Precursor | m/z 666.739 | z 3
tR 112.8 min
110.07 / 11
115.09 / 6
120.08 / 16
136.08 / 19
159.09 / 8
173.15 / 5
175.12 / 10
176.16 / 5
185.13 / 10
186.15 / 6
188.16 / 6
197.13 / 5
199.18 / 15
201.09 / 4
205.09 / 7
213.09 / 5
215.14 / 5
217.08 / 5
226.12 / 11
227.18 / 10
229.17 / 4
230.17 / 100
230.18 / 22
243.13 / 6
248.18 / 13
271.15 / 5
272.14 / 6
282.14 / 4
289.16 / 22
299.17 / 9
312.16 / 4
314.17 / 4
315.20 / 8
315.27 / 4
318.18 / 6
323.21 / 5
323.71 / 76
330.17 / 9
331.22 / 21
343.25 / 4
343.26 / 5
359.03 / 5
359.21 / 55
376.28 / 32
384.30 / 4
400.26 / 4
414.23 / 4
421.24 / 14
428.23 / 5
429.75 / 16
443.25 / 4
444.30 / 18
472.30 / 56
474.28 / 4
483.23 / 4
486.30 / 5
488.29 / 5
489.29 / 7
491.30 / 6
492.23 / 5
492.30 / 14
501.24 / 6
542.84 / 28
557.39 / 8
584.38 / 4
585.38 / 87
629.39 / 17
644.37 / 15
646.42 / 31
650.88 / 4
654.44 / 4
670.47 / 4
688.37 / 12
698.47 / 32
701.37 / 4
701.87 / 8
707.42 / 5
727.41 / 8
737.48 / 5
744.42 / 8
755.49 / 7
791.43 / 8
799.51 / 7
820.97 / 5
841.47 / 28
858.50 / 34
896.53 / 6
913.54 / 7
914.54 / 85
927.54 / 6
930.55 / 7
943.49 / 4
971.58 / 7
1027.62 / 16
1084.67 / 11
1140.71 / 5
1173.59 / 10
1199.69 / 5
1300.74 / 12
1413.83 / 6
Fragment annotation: y1 +K(+229.16) at 376.28, y3 +NR at 646.42, y3^2 at 323.71, y5 +PD at 858.50, y5^2 at 429.75, y6 +L at 971.58, y6^2 at 486.30, y7 +L at 1084.67, y7^2 at 542.84, y8 +D at 1199.69, y9 +T at 1300.74, y9^2 at 650.88, y10 +I at 1413.83, y10^2 at 707.42, b1 +(+229.16)-E at 359.21, b2 +L at 472.30, b3 +L at 585.38, b4 +I at 698.47, b5 +T at 799.51, b6 +D at 914.54, b7 +L at 1027.62, b8 +L at 1140.71, y3-17 at 629.39, y3-17^2 at 315.20, y4-17 at 744.42, y5-17 at 841.47, y5-17^2 at 421.24, b6-18 at 896.53, a1 at 331.22, a2 at 444.30, a3 at 557.39, a4 at 670.47, int IT-18 at 197.13, int LL-28 at 199.18, int PD at 213.09, int IT at 215.14, int TD at 217.08, int LL at 227.18, int NR at 271.15, int ITD-18 at 312.16, int ITD at 330.17, int LITD at 443.25, int PDNR at 483.23, tag ion at 230.17
Sequence: (+229.16)-ELLITDLLPDNRK(+229.16), firm
Calculated monoisotopic mass: 1997.1927 Da | Backbone bonds with an ion: 10 of 12 | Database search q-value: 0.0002 | Source protein: CCAAT/enhancer-binding protein zeta (CEBPZ, Q03701) | Organism: Homo sapiens | Neutral mass: 1997.195 Da

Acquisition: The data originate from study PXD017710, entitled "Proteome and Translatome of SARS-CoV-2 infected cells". Organism of origin: Homo sapiens. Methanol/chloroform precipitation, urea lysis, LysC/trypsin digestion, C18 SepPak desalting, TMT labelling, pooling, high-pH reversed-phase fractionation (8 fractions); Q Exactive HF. Conditions of this sample: run type: fraction series; material: cells; fraction: 5. The protein sample was treated with trypsin for digestion. The mass spectrometer used was Q Exactive HF, with HCD as the fragmentation method.